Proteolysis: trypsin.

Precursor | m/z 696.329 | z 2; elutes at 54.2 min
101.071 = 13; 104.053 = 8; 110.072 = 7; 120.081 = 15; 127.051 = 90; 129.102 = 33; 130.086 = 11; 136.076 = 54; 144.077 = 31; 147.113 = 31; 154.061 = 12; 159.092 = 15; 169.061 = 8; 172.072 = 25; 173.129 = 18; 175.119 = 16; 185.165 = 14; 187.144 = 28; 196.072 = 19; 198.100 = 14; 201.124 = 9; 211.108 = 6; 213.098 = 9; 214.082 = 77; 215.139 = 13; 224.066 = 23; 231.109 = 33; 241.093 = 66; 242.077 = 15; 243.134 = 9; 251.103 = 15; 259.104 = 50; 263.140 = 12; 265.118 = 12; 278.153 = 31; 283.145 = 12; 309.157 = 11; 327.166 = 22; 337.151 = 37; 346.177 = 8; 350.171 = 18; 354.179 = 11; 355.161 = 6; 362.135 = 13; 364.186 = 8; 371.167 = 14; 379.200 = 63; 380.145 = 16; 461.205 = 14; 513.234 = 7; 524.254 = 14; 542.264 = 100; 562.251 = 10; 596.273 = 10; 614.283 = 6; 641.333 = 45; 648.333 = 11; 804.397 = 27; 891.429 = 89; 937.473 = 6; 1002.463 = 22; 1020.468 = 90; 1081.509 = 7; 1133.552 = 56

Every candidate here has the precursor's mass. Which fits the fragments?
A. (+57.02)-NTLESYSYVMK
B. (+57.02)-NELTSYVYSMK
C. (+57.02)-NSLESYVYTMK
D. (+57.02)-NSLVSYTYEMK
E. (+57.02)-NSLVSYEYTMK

C
For the b and y ions, the match counts are 3 for A, 3 for B, 11 for C, 7 for D and 9 for E.

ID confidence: very likely, 85%
Peak assignments:
542.264  y4
1020.468  y8
891.429  y7
241.093  b2-H2O
379.200  y3
1133.552  y9
136.076  immonium Y
259.104  b2
641.333  y5
231.109  a2
129.102  y1-H2O
147.113  y1
144.077  a1
278.153  y2
804.397  y6
172.072  b1
1002.463  y8-H2O
350.171  internal SYV
173.129  internal SL-CO
380.145  internal ESY
242.077  b2-NH3
251.103  internal SY
524.254  y4-H2O
215.139  internal LE-CO
362.135  internal ESY-H2O
263.140  internal YV
265.118  internal YT
130.086  y1-NH3
354.179  b3-H2O
201.124  internal SL
243.134  internal LE
364.186  internal VYT
104.053  immonium M
346.177  internal VYT-H2O
513.234  internal SYVY
355.161  b3-NH3